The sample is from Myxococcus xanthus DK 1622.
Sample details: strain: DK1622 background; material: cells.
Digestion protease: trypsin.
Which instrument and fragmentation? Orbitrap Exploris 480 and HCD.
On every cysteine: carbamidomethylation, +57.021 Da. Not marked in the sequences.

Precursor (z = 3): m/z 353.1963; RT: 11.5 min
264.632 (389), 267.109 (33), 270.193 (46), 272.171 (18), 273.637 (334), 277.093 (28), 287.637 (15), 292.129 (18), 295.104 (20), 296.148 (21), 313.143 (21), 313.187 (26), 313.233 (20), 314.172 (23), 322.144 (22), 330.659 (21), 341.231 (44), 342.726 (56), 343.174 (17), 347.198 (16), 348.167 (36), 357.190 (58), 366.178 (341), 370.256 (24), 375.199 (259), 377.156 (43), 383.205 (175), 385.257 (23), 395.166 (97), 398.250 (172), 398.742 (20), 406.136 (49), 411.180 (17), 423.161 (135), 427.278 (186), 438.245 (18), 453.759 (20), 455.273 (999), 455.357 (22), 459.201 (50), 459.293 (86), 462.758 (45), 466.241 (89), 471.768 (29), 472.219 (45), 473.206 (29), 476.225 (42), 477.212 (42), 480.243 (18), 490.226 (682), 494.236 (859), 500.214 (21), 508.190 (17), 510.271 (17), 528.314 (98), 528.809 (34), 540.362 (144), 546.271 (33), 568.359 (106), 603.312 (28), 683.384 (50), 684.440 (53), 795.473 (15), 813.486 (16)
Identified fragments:
- y3, 375.199
- y4, 490.226
- y5, 603.312
- b2, 270.193
- b3, 341.231
- b4, 398.250
- b5, 455.273
- b6, 568.359
- b7, 683.384
- y3-H2O, 357.190
- y4-H2O, 472.219
- b5-NH3, 438.245
- a3, 313.233
- a4, 370.256
- a5, 427.278
- a6, 540.362
- parent-H2O 3+, 347.198
ID: RIAGGLDEAR
Estimated confidence: 99%
Molecular formula: C43H76N16O15
Calculated mass: 1056.5676 Da
Mass error: -0.5 ppm
Share of listed intensity explained: 44%
Observed mass: 1056.567 Da
Residues whose order the peaks leave open: R1-I2, E8-R10